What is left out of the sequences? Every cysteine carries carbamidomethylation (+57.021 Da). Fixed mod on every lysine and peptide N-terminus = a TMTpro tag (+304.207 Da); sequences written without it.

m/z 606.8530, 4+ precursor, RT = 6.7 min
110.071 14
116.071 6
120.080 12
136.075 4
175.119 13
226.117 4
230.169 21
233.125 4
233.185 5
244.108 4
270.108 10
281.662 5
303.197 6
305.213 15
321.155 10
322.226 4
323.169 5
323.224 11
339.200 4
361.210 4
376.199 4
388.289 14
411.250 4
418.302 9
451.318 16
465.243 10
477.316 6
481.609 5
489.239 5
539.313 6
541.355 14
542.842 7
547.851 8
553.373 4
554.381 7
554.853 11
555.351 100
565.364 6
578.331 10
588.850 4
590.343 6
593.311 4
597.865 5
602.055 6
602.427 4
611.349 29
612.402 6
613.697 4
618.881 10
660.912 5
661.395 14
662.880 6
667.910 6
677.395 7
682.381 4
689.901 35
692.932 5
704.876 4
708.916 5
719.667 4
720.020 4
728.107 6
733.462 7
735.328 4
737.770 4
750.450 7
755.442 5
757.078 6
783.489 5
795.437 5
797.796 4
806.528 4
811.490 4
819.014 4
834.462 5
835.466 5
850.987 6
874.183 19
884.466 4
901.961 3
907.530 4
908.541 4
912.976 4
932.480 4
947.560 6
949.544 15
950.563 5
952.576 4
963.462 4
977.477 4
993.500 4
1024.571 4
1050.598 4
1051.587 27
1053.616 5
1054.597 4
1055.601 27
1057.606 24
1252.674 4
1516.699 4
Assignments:
| m/z | ion |
|---|---|
| 451.318 | y1 |
| 611.349 | y2 |
| 949.544 | y5 |
| 465.243 | b1 |
| 578.331 | b2 |
| 677.395 | b3 |
| 555.351 | b4++ |
| 661.395 | b6++ |
| 689.901 | b7++ |
| 850.987 | b10++ |
| 907.530 | b11++ |
| 835.466 | y4-NH3 |
| 270.108 | int. PDG |
| 323.169 | int. PPQ |
| 339.200 | int. PQL |
| 305.213 | intact tag |
Sequence: CIVKPDGPPQLCK [0.99]
Modified residues: only the fixed ones; Elemental formula: C89[13C]21H185N21[15N]6O28S2; Theoretical neutral mass: 2423.3850 Da; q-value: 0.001; Precursor neutral mass: 2423.383 Da

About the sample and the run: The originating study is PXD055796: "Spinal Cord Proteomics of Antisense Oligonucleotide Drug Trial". The analysed material came from Homo sapiens. Conditions of this sample: run type: fraction series; material: spinal cord tissue; extract: high-pH reversed-phase peptide fraction; fraction: 23. enzyme=trypsin. MS/MS on Orbitrap Astral, fragmentation by HCD.